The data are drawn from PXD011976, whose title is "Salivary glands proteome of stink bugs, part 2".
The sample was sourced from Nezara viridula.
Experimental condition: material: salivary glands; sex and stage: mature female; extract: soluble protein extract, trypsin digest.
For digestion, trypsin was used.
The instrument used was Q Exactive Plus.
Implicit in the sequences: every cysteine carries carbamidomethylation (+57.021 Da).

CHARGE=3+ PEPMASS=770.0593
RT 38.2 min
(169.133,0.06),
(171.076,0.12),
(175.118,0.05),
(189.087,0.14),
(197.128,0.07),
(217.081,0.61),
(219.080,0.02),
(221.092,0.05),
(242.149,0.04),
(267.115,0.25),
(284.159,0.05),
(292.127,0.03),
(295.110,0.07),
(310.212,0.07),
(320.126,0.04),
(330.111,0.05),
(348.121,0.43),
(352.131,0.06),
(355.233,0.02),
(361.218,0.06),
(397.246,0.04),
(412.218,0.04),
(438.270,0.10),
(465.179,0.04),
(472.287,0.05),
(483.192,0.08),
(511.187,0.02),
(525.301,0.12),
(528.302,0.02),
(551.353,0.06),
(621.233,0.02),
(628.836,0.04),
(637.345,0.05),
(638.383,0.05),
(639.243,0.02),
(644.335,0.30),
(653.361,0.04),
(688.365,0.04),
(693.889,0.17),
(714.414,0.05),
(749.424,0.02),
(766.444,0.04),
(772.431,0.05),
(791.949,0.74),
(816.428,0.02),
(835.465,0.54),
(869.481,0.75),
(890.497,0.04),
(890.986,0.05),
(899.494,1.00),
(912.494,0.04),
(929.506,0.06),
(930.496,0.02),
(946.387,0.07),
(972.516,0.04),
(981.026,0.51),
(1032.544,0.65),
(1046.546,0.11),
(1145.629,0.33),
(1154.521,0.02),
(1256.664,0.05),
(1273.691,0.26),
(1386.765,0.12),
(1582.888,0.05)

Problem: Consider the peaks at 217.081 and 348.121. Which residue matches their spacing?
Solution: That is a gap of 131.040, so it matches methionine (M) (residue mass 131.040).

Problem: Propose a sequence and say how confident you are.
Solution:
1) TDMYGASPVLQIYPKPGESVR (high, 99%)

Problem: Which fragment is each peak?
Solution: 899.49 -> y17++, 869.48 -> y8, 791.95 -> y14++, 1032.54 -> y9, 217.08 -> b2, 835.47 -> y15++, 981.03 -> y18++, 348.12 -> b3, 1145.63 -> y10, 644.34 -> y6, 1273.69 -> y11, 267.12 -> internal-MY-CO, 693.89 -> y12++, 189.09 -> a2, 1386.77 -> y12, 1046.55 -> y19++, 438.27 -> internal-PVLQ, 483.19 -> a4, 295.11 -> internal-MY, 310.21 -> internal-PVL, 197.13 -> internal-PV, 551.35 -> internal-PVLQI, 352.13 -> internal-MYG, 361.22 -> y3, 169.13 -> internal-PV-CO, 890.99 -> y17-NH3++, 1582.89 -> y14, 772.43 -> y7, 175.12 -> y1, 330.11 -> b3-H2O, 1256.66 -> y11-NH3, 221.09 -> internal-YG, 284.16 -> internal-SPV, 637.35 -> y11++, 714.41 -> internal-PVLQIY, 412.22 -> internal-KPGE, 242.15 -> internal-LQ, 628.84 -> y11-NH3++, 972.52 -> y18-NH3++, 320.13 -> a3, 397.25 -> internal-SPVL, 890.50 -> y17-H2O++, 292.13 -> internal-YGA, 639.24 -> b6, 511.19 -> b4, 355.23 -> internal-LQI, 621.23 -> b6-H2O